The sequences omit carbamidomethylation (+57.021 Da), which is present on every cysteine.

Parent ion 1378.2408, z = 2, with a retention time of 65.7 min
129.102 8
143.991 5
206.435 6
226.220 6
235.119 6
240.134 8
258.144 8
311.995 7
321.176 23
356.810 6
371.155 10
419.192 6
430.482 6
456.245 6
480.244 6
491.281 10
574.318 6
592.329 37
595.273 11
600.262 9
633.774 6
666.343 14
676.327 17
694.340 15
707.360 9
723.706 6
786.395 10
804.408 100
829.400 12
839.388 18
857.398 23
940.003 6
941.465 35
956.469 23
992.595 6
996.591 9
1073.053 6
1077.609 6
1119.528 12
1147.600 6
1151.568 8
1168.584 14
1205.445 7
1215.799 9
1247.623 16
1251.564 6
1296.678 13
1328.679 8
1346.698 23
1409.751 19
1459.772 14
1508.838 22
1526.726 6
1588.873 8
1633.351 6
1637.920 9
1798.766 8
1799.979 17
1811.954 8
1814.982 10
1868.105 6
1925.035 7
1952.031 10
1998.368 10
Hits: {"KESYSVYVYKVLKQVHPDTGISSK": "very strong, 99%"}
Intensity explained: 74%
Assigned peaks: 804.408: y8, 592.329: y6, 941.465: y9, 956.469: b8, 321.176: y3, 857.398: b7, 1346.698: b11, 1508.838: y14, 1409.751: y13, 839.388: b7-H2O, 1799.979: y16, 676.327: b6-H2O, 1247.623: b10, 694.340: b6, 666.343: a6, 1459.772: b12, 1168.584: y11, 1296.678: y12, 1119.528: b9, 829.400: a7, 595.273: b5, 1814.982: b15, 1952.031: b16, 371.155: PDTG internal, 786.395: y8-H2O, 491.281: y5, 707.360: y7, 240.134: b2-H2O, 1328.679: b11-H2O, 258.144: b2, 1151.568: y11-NH3, 129.102: y1-H2O, 574.318: y6-H2O, 235.119: HP internal

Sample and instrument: The sample was obtained from Homo sapiens. Sample details: clinical group: histologically normal; time: adult; material: rectum; extract: basic reversed-phase peptide fractionation; method: basic reversed-phase fractionation, LTQ Orbitrap Elite; fraction: 04. Digestion of the proteins employed trypsin. Fragmentation type: HCD.